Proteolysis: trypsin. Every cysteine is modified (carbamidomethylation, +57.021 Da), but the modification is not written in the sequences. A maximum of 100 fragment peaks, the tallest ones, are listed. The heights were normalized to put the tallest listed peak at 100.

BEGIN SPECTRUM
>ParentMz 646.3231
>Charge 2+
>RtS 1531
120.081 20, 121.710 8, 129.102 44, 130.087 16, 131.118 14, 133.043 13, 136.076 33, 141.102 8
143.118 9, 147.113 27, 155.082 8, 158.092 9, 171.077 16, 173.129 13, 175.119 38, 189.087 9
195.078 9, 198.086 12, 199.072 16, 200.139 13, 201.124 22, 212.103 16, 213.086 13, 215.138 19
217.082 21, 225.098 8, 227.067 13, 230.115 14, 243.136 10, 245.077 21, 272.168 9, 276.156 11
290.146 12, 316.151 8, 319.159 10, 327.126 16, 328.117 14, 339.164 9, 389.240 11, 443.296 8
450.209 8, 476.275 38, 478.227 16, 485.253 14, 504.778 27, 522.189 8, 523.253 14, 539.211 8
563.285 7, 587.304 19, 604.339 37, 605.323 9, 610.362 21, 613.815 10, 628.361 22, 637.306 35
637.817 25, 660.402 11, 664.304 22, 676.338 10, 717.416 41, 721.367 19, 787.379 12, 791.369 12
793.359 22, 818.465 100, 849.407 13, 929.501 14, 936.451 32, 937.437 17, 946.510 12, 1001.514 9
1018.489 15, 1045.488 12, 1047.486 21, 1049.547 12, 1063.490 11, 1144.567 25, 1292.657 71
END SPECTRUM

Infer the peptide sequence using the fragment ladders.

Given a precursor m/z of 646.3231 and a charge of 2+, the neutral mass equals 1290.632 Da.

The y ions, taken from the C-terminus, build up from water plus a proton (19.018):
y1 147.113: +128.095 = K
y2 276.156: +129.043 = a gap consistent with E
y3 389.240: +113.084 = L/I
y4 476.275: +87.035 = S
y5 604.339: +128.064 = Q
y6 717.416: +113.077 = L/I
y7 818.465: +101.049 = T
y8 946.510: +128.045 = Q
Whole peptide (MH+) minus the last y ion: 345.13 = a stretch of undetermined residues

Result: [345.13]QTLQSL[129.043]K, incomplete where a mass is shown. Each L may be isoleucine.

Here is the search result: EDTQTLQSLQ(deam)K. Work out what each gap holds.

345.13 Da is EDT, whose residues add up to 345.117.
129.043 Da is Q(deam), whose residues add up to 129.043.
The whole peptide comes to 1290.630 Da, against 1290.632 measured.

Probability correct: 99%
Fragment annotation: 818.465: y7 | 129.102: y1-H2O | 717.416: y6 | 476.275: y4 | 604.339: y5 | 147.113: y1 | 637.817: prec-NH3^2 | 217.082: a2 | 245.077: b2 | 587.304: y5-NH3 | 130.087: y1-NH3 | 328.117: b3-H2O | 929.501: y8-NH3 | 227.067: b2-H2O | 946.510: y8 | 389.240: y3 | 276.156: y2